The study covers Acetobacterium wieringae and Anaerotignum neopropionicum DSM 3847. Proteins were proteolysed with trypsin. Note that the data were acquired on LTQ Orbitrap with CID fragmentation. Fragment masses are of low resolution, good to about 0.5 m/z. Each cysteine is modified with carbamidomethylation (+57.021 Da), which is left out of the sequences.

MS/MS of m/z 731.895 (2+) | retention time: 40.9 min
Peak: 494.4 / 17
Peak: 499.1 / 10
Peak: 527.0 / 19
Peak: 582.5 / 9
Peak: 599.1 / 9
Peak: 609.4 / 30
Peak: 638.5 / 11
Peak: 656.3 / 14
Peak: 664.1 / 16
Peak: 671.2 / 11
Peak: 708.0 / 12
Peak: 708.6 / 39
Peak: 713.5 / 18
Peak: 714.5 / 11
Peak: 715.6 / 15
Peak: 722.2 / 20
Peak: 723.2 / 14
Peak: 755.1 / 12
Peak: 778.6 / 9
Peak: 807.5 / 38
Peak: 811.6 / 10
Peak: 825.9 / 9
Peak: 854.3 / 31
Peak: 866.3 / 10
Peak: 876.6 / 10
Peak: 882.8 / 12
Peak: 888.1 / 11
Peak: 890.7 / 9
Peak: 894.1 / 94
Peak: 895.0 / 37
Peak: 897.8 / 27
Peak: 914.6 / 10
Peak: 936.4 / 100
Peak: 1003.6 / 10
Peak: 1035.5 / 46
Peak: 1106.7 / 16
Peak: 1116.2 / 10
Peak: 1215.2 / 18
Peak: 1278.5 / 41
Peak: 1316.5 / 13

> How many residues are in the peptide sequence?
Residues: 14.

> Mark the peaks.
[(494.4, "y4"), (609.4, "y5"), (708.6, "y6"), (807.5, "y7"), (936.4, "y8"), (1035.5, "y9"), (1106.7, "y10"), (1278.5, "y12"), (527.0, "b6"), (656.3, "b7"), (854.3, "b9"), (1316.5, "b13"), (499.1, "a6")]

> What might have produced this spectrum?
AIGDAVEVVDFVTK
Conf.: 0.99

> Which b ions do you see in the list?
b6, b7, b9 and b13.